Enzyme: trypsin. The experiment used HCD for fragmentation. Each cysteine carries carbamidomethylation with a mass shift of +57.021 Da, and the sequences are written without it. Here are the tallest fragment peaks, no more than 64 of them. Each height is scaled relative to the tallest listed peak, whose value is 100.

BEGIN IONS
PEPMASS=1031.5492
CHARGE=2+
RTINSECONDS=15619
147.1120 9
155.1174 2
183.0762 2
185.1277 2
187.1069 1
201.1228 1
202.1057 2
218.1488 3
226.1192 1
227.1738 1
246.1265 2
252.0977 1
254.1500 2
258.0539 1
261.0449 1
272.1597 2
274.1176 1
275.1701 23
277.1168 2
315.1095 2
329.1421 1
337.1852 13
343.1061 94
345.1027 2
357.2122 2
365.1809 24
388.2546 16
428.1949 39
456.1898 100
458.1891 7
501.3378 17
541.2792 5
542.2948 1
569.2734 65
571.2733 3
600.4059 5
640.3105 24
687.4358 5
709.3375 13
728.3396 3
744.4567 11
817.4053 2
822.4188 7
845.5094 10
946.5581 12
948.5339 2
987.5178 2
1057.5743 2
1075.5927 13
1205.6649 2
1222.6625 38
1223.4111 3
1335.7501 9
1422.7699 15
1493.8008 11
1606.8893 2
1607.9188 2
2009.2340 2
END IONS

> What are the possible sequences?
[-17.0265]-QACILASIFETTGSVLLGAK
Conf.: 99%
Close rivals: none

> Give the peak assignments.
147.1120: y1, 183.0762: b2, 185.1277: int LA, 187.1069: int SV, 201.1228: y2-NH3, 218.1488: y2, 227.1738: int IL, 254.1500: int LAS-H2O, 272.1597: int LAS, 275.1701: y3, 277.1168: int FE, 315.1095: a3, 343.1061: b3, 357.2122: int GSVL, 388.2546: y4, 428.1949: a4, 456.1898: b4, 501.3378: y5, 541.2792: a5, 569.2734: b5, 600.4059: y6, 640.3105: b6, 687.4358: y7, 709.3375: b7-H2O, 744.4567: y8, 822.4188: b8-H2O, 845.5094: y9, 946.5581: y10, 1057.5743: y11-H2O, 1075.5927: y11, 1222.6625: y12, 1335.7501: y13, 1422.7699: y14, 1493.8008: y15, 1606.8893: y16

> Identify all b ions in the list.
b2, b3, b4, b5 and b6.

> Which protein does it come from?
Sodium-dependent phosphate transporter 2 (SLC20A2, Q08357), residues 46 to 65.

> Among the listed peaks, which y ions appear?
y1, y2, y3, y4, y5, y6, y7, y8, y9, y10, y11, y12, y13, y14, y15 and y16.

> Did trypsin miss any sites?
No site was missed.